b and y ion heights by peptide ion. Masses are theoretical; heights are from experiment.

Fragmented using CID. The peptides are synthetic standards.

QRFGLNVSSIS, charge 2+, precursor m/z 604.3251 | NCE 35
peak 551.804 I=1000 "b10++", peak 815.452 I=543 "b7", peak 989.516 I=386 "b9", peak 495.262 I=371 "b9++",
peak 393.198 I=229 "y4", peak 902.484 I=229 "b8", peak 219.134 I=143 "y2", peak 716.384 I=114 "b6",
peak 408.230 I=100 "b7++", peak 451.746 I=71 "b8++", peak 923.483 I=71 "y9", peak 285.167 I=57 "b2",
peak 306.166 I=57 "y3", peak 492.266 I=57 "y5", peak 489.257 I=43 "b4", peak 719.393 I=43 "y7",
peak 432.235 I=29 "b3", peak 540.296 I=29 "y10++", peak 776.415 I=14 "y8", peak 1102.600 I=14 "b10"

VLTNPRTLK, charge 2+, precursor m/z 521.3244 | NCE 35
peak 415.248 I=1000 "y7++", peak 829.489 I=861 "y7", peak 614.398 I=646 "y5", peak 471.790 I=570 "y8++",
peak 728.441 I=342 "y6", peak 895.536 I=291 "b8", peak 213.160 I=228 "b2", peak 782.452 I=177 "b7",
peak 314.207 I=114 "b3", peak 364.724 I=101 "y6++", peak 428.250 I=76 "b4", peak 391.730 I=51 "b7++",
peak 681.404 I=51 "b6", peak 942.573 I=38 "y8", peak 260.197 I=25 "y2", peak 307.703 I=25 "y5++",
peak 361.245 I=25 "y3", peak 448.272 I=25 "b8++", peak 341.206 I=13 "b6++"

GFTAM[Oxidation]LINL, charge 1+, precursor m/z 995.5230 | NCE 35
peak 750.385 I=1000 "b7", peak 864.428 I=400 "b8", peak 637.301 I=220 "b6", peak 619.348 I=170 "y5",
peak 791.433 I=80 "y7", peak 524.217 I=40 "b5", peak 472.313 I=30 "y4", peak 690.385 I=30 "y6",
peak 938.502 I=20 "y8"

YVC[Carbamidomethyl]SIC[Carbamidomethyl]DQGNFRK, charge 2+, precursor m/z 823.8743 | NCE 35
peak 749.405 I=1000 "y6", peak 692.808 I=810 "y11++", peak 1024.463 I=540 "y8", peak 898.343 I=330 "b7",
peak 750.822 I=280 "b12++", peak 621.347 I=210 "y5", peak 1224.579 I=210 "y10", peak 864.432 I=160 "y7",
peak 1137.547 I=120 "y9", peak 423.170 I=110 "b3", peak 742.343 I=90 "y12++", peak 1384.610 I=90 "y11",
peak 564.325 I=60 "y4", peak 623.286 I=60 "b5", peak 450.282 I=40 "y3", peak 510.202 I=40 "b4",
peak 612.793 I=40 "y10++", peak 303.214 I=30 "y2", peak 783.316 I=30 "b6", peak 1500.636 I=30 "b12",
peak 263.139 I=20 "b2", peak 512.735 I=20 "y8++", peak 1026.402 I=20 "b8", peak 569.277 I=10 "y9++",
peak 1197.466 I=10 "b10", peak 1344.535 I=10 "b11"

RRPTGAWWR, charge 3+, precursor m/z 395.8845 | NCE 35
peak 506.267 I=1000 "b8++", peak 547.278 I=762 "y3", peak 361.198 I=738 "y2", peak 413.228 I=714 "b7++",
peak 515.273 I=476 "y8++", peak 175.119 I=428 "y1", peak 675.336 I=262 "y5", peak 873.437 I=214 "y7",
peak 618.315 I=167 "y4", peak 157.108 I=143 "b2++", peak 274.142 I=143 "y3++", peak 320.188 I=143 "b6++",
peak 437.222 I=143 "y7++", peak 338.172 I=119 "y5++", peak 284.669 I=95 "b5++", peak 309.661 I=95 "y4++",
peak 313.210 I=95 "b2", peak 511.310 I=95 "b4", peak 825.448 I=71 "b7", peak 256.159 I=48 "b4++",
peak 410.262 I=48 "b3", peak 639.369 I=48 "b6", peak 776.384 I=48 "y6"